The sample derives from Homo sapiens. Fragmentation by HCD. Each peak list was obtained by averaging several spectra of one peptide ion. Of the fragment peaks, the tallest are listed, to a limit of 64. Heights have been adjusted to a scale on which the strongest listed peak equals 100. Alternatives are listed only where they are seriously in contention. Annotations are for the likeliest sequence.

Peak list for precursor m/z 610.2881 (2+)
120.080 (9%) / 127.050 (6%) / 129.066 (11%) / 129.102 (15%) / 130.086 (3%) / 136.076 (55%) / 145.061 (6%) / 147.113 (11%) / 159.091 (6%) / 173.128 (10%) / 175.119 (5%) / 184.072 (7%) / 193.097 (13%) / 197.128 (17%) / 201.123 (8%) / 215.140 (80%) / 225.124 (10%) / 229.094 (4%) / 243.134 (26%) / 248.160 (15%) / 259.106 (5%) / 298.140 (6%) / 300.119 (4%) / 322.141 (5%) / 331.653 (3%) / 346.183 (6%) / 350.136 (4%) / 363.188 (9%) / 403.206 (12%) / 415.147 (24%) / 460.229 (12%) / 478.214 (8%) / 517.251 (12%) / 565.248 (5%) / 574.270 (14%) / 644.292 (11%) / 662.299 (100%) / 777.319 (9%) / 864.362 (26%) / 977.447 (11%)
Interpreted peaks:
129.102: y1-H2O
130.086: y1-NH3
147.113: y1
173.128: int LS-CO
201.123: int LS
215.140: a2
225.124: b2-H2O
243.134: b2
248.160: y2
300.119: int SDP
331.653: y6^2
363.188: y3
415.147: int DPSD
478.214: y4
565.248: y5
644.292: y6-H2O
662.299: y6
777.319: y7
864.362: y8
977.447: y9
Leading candidate: EILSDPSDDTK
Assignment confidence: 0.99
PTMs: none
Calculated mass: 1218.5616 Da
Matched intensity: 64%
Source protein: Desmoplakin (DSP, P15924)
Position in protein: 2403-2413
Stretches of unproven order: E1-I2